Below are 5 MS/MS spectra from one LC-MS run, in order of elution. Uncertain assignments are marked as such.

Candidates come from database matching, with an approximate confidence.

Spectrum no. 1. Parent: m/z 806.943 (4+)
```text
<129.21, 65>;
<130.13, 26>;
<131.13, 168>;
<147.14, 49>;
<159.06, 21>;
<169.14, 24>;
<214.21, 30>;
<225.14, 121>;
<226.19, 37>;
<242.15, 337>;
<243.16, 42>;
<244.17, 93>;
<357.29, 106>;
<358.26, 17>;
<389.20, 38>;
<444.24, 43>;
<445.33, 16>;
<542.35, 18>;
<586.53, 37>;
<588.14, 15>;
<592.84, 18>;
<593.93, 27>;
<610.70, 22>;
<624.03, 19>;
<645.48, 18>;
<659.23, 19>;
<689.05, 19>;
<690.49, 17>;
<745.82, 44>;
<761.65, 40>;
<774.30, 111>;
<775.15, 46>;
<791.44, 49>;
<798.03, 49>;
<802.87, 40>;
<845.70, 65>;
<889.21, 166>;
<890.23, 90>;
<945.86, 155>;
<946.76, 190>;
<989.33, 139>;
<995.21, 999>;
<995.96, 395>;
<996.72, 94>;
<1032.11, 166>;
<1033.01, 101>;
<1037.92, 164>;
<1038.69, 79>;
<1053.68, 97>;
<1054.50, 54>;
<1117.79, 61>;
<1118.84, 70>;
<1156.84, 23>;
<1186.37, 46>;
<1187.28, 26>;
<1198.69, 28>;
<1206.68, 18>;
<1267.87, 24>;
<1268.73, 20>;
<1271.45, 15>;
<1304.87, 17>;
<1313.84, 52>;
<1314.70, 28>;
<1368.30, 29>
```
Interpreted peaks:
ion	m/z
y1-H2O	129.21
y1	147.14
a2	214.21
b2-NH3	225.14
b2	242.15
y3	357.29
y3 iso1	358.26
b3	389.20
y4	444.24
y4 iso1	445.33
b6	690.49
y20(3+)	745.82
y13(2+)	761.65
y21(3+)	791.44
y22(3+)	845.70
y16(2+)	889.21
y8	945.86
y26(3+)	995.21
y27(3+)	1037.92
y19(2+)	1053.68
y20(2+)	1117.79
b9	1118.84
y21(2+)	1186.37
y22(2+)	1267.87
Possible peptides:
- IQFTSLYHKEEAPASPLRPLYPQISPLK picked at isotope +1 [90%]

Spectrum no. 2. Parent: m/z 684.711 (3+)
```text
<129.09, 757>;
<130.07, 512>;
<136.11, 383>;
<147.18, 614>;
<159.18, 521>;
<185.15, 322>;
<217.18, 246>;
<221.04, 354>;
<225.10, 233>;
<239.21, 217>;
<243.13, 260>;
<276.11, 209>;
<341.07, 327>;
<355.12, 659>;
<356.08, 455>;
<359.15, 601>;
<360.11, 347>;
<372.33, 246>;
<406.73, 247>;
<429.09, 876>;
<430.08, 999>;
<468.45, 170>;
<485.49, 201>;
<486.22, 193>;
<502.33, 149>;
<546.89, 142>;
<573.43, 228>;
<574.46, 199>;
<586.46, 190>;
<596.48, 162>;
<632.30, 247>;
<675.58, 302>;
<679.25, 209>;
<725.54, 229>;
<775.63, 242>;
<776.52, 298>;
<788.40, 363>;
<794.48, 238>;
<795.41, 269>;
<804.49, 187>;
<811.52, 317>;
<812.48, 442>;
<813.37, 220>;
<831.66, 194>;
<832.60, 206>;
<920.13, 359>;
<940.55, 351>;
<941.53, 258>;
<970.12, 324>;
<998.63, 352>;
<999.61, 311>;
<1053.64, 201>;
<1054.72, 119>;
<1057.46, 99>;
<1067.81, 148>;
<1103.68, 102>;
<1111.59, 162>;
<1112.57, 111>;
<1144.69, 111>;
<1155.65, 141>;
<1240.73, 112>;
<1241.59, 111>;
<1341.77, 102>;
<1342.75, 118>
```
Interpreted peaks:
ion	m/z
y1-H2O	129.09
y1	147.18
immonium W	159.18
a2	185.15
y2	276.11
y3-NH3	372.33
b7(2+)	406.73
y12(3+)	486.22
y4	502.33
y5	573.43
b5	596.48
b6	725.54
b13(2+)	775.63
b7-H2O or y7-NH3	794.48
b7-NH3	795.41
y7	811.52
b7	812.48
b7 iso1	813.37
y15(2+)	920.13
y8	940.55
y8 iso1	941.53
b8	998.63
y9	1053.64
y9 iso1	1054.72
b9	1111.59
b9 iso1	1112.57
b10	1240.73
b11	1341.77
Possible peptides:
- LVNRIESWLETHALLEK picked at isotope +1 [25%]
- none of these [75%]

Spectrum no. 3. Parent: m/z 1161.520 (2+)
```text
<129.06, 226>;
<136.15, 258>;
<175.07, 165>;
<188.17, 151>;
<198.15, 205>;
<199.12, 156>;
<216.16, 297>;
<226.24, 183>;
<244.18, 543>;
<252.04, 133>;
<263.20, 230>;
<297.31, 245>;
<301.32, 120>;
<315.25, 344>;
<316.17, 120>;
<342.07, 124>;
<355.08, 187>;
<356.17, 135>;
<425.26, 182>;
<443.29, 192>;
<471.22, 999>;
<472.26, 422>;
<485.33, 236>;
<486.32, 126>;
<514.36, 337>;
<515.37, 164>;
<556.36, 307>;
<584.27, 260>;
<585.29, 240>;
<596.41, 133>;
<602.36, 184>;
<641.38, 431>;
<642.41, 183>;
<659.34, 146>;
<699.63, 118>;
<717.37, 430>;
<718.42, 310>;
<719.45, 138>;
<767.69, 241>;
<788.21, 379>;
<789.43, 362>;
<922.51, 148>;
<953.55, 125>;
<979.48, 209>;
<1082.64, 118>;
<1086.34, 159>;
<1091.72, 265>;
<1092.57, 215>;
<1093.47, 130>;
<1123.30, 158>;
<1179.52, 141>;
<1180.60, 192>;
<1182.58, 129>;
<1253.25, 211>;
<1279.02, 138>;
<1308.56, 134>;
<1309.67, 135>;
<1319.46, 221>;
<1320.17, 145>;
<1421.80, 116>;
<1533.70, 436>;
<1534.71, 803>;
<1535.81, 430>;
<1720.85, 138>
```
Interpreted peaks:
ion	m/z
y1-H2O	129.06
y2-H2O	226.24
y2	244.18
y3	315.25
b4-H2O	471.22
b4-H2O iso1	472.26
b5-H2O	584.27
b5	602.36
b6-H2O	641.38
b6-H2O iso1	642.41
b6	659.34
y7	717.37
b7	788.21
y11	1093.47
y12	1180.60
y13	1308.56
y13 iso1	1309.67
y15	1534.71
y15 iso1	1535.81
y17	1720.85
Possible peptides:
- EPFDLGEPEQSN[+0.9840]GGFPCTTAPK [40%]
- EPFDLGEPEQ[+0.9840]SNGGFPCTTAPK [10%]
- none of these [50%]

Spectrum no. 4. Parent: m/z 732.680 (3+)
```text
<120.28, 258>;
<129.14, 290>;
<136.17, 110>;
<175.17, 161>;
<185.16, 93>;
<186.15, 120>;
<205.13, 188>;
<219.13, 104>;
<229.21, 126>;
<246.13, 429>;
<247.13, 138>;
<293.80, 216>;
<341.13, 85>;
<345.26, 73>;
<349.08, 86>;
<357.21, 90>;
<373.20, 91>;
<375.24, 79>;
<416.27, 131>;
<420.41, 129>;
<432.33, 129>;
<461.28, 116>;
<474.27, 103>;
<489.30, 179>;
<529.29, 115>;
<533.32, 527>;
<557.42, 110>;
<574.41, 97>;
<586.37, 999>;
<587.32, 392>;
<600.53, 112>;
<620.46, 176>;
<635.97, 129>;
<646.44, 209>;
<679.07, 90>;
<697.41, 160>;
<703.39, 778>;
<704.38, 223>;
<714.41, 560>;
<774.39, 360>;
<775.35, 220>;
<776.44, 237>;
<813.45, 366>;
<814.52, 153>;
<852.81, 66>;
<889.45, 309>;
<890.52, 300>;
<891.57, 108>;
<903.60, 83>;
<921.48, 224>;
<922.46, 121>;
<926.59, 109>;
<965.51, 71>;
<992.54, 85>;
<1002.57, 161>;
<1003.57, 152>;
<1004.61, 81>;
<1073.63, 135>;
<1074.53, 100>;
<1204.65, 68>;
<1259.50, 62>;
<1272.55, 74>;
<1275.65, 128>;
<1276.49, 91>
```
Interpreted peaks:
ion	m/z
y1	175.17
y2	246.13
b3	345.26
b4	416.27
y4	432.33
y9(2+)	461.28
b5 or b10(2+)	529.29
y5	533.32
y6	646.44
y7	703.39
y7 iso1	704.38
y8	774.39
y8 iso1	775.35
y9	921.48
y9 iso1	922.46
y18(2+)	926.59
y10	992.54
b20-H2O(2+)	1002.57
b11	1204.65
b12	1275.65
b12 iso1	1276.49
Possible peptides:
- KICALDD[-18.0106]NVCM[+15.9949]AFAGLTADAR [20%]
- KICALD[-18.0106]DNVCM[+15.9949]AFAGLTADAR [20%]
- none of these [60%]

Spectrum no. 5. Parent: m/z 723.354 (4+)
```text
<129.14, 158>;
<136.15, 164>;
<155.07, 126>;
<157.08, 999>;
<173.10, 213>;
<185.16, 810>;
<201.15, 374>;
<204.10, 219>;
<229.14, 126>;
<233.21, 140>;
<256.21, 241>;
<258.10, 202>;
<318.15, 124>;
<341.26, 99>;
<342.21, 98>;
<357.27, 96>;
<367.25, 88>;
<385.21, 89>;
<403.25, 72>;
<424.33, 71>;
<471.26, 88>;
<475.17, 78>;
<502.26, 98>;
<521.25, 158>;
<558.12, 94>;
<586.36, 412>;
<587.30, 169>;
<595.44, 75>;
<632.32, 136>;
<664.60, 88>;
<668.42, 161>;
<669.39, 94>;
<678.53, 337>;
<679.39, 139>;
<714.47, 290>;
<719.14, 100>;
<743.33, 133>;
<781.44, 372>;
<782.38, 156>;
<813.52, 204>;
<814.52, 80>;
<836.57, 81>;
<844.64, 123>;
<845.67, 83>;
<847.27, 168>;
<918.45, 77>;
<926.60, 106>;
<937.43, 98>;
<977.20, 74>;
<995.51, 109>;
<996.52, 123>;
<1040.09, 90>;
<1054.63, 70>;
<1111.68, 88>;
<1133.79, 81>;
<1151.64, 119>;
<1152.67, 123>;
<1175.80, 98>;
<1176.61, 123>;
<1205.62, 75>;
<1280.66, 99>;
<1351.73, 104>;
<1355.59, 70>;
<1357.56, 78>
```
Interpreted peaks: no ion series assigned
Possible peptides: none found

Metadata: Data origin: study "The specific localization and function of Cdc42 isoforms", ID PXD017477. The sample under study is from Homo sapiens. Sample conditions: strain: HEK; material: cell lysate; extract: GFP-Trap immunoprecipitation, on-bead trypsin/LysC digest; time: 2 days after transfection. Digestion enzyme: trypsin. The peptide ions were fragmented by HCD; the mass spectrometer was Orbitrap Fusion. Fragment tolerance: 0.5 m/z.